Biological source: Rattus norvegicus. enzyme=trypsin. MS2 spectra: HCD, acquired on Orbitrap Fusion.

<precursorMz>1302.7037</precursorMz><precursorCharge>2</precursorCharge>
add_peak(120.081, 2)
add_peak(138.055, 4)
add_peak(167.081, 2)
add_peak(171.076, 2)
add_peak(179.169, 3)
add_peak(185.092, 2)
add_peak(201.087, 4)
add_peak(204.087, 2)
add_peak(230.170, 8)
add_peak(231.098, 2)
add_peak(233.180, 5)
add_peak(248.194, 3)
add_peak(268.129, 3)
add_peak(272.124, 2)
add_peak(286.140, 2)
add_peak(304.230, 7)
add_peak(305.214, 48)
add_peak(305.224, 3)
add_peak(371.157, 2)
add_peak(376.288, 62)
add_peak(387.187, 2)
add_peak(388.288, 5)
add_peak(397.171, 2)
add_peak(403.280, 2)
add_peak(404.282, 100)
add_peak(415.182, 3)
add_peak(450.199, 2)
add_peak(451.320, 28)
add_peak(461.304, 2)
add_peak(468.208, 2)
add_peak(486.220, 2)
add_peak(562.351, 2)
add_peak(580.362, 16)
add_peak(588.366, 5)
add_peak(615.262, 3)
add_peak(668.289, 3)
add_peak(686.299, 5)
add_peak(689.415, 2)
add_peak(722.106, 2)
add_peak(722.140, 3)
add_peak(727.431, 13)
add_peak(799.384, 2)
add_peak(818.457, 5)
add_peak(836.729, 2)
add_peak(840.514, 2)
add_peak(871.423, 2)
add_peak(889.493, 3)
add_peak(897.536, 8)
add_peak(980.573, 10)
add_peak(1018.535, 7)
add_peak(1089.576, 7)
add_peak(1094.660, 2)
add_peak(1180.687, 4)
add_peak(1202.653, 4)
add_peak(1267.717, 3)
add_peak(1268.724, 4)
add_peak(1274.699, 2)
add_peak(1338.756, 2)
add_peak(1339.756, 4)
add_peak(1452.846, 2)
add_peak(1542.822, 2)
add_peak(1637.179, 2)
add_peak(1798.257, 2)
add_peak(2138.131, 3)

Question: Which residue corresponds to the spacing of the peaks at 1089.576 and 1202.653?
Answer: Gap 113.077: leucine or isoleucine (L/I), residue mass 113.084.

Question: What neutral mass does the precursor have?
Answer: It is 2603.393 Da, since (m/z − 1.00728) × 2 gives that value.

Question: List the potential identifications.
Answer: (+304.21)-VPSTEAEALASSLM(+15.99)GLFEK(+304.21) (secure, 99%)

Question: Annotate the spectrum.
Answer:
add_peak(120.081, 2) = immonium F
add_peak(138.055, 4) = ?
add_peak(167.081, 2) = internal PS-18
add_peak(171.076, 2) = ?
add_peak(179.169, 3) = ?
add_peak(185.092, 2) = internal PS
add_peak(201.087, 4) = internal EA
add_peak(204.087, 2) = ?
add_peak(230.170, 8) = ?
add_peak(231.098, 2) = internal TE
add_peak(233.180, 5) = ?
add_peak(248.194, 3) = ?
add_peak(268.129, 3) = internal PST-18
add_peak(272.124, 2) = internal AEA
add_peak(286.140, 2) = internal PST
add_peak(304.230, 7) = ?
add_peak(305.214, 48) = intact tag
add_peak(305.224, 3) = ?
add_peak(371.157, 2) = ?
add_peak(376.288, 62) = a1
add_peak(387.187, 2) = ?
add_peak(388.288, 5) = ?
add_peak(397.171, 2) = ?
add_peak(403.280, 2) = ?
add_peak(404.282, 100) = b1
add_peak(415.182, 3) = internal PSTE
add_peak(450.199, 2) = ?
add_peak(451.320, 28) = y1
add_peak(461.304, 2) = ?
add_peak(468.208, 2) = ?
add_peak(486.220, 2) = internal PSTEA
add_peak(562.351, 2) = y2-18
add_peak(580.362, 16) = y2
add_peak(588.366, 5) = b3
add_peak(615.262, 3) = internal PSTEAE
add_peak(668.289, 3) = ?
add_peak(686.299, 5) = ?
add_peak(689.415, 2) = b4
add_peak(722.106, 2) = ?
add_peak(722.140, 3) = ?
add_peak(727.431, 13) = y3
add_peak(799.384, 2) = ?
add_peak(818.457, 5) = b5
add_peak(836.729, 2) = ?
add_peak(840.514, 2) = y4
add_peak(871.423, 2) = ?
add_peak(889.493, 3) = b6
add_peak(897.536, 8) = y5
add_peak(980.573, 10) = y6-64
add_peak(1018.535, 7) = b7
add_peak(1089.576, 7) = b8
add_peak(1094.660, 2) = ?
add_peak(1180.687, 4) = y8-64
add_peak(1202.653, 4) = b9
add_peak(1267.717, 3) = y9-64
add_peak(1268.724, 4) = y9-64 isotope
add_peak(1274.699, 2) = ?
add_peak(1338.756, 2) = y10-64
add_peak(1339.756, 4) = y10-64 isotope
add_peak(1452.846, 2) = ?
add_peak(1542.822, 2) = b13-18
add_peak(1637.179, 2) = ?
add_peak(1798.257, 2) = ?
add_peak(2138.131, 3) = ?

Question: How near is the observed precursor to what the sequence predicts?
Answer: By calculation the m/z is 1302.7080, which means an error of -3.3 ppm.

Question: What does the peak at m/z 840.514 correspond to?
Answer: The identity of the m/z 840.514 peak is y4: the last 4 residues (LFEK), charge 1+.

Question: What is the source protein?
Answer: Rab GDP dissociation inhibitor beta (Gdi2, P50399), residues 119 to 137.